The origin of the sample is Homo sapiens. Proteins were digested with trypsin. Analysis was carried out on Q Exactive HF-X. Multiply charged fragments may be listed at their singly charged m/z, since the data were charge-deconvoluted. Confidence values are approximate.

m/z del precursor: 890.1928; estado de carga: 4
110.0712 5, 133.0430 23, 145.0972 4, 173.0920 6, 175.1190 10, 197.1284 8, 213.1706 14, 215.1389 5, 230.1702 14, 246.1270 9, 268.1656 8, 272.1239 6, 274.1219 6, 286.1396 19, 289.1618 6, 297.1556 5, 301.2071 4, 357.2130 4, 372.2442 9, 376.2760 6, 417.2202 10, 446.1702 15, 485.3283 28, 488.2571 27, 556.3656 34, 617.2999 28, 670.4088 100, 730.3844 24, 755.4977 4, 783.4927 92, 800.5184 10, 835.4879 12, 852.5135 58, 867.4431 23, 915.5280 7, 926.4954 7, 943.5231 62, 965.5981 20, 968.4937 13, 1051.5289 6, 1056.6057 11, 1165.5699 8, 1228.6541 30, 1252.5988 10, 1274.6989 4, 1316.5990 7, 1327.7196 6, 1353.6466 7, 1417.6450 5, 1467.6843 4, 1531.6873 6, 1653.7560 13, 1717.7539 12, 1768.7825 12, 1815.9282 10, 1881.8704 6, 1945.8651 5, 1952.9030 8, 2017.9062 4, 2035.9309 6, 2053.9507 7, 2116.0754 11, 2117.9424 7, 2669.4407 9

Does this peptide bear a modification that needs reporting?
Yes. Reportable: a TMT 6/10/11-plex tag on the N-terminus, carbamidomethylation on C7 and oxidation on M23.

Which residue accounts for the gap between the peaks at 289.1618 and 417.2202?
Subtraction gives 128.0584, which matches the residue mass of glutamine (Q) (128.0586).

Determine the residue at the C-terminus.
The residue is arginine (R).

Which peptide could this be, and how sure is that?
1. (tmt)-AALANLC(cam)IGDVITAIDGENTSNM(ox)THLEAQNR [0.99]

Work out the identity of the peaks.
y1 (175.1190), y2 (289.1618), y3 (417.2202), y4 (488.2571), y5 (617.2999), y6 (730.3844), y7 (867.4431), y8 (968.4937), y11 (1316.5990), y12 (1417.6450), y13 (1531.6873), y15 (1717.7539), y17 (1945.8651), y19 (2117.9424), b1 (301.2071), b2 (372.2442), b3 (485.3283), b4 (556.3656), b5 (670.4088), b6 (783.4927), b7 (943.5231), b8 (1056.6057), b10 (1228.6541), b11 (1327.7196), y9-CH4SO (1051.5289), y10-CH4SO (1165.5699), y11-CH4SO (1252.5988), y12-CH4SO (1353.6466), y13-CH4SO (1467.6843), y15-CH4SO (1653.7560), y16-CH4SO (1768.7825), y17-CH4SO (1881.8704), y18-CH4SO (1952.9030), y19-CH4SO (2053.9507), b7-NH3 (926.4954), a6 (755.4977), a7 (915.5280), int. TA-CO (145.0972), int. TA (173.0920), int. IT-H2O (197.1284), int. IT (215.1389), int. LC(cam)-CO (246.1270), int. GDV (272.1239), int. LC(cam) (274.1219), int. IGD (286.1396), int. C(cam)IGD (446.1702), immonium H (110.0712), immonium C(cam) (133.0430), tag ion (230.1702)

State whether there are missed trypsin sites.
No site was missed.

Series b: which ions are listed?
b1, b2, b3, b4, b5, b6, b7, b8, b10 and b11.

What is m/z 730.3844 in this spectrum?
m/z 730.3844 corresponds to y6, i.e. the last 6 residues (LEAQNR), charge 1+.

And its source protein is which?
PDZ and LIM domain protein 1 (PDLIM1, O00151), residues 39 to 69.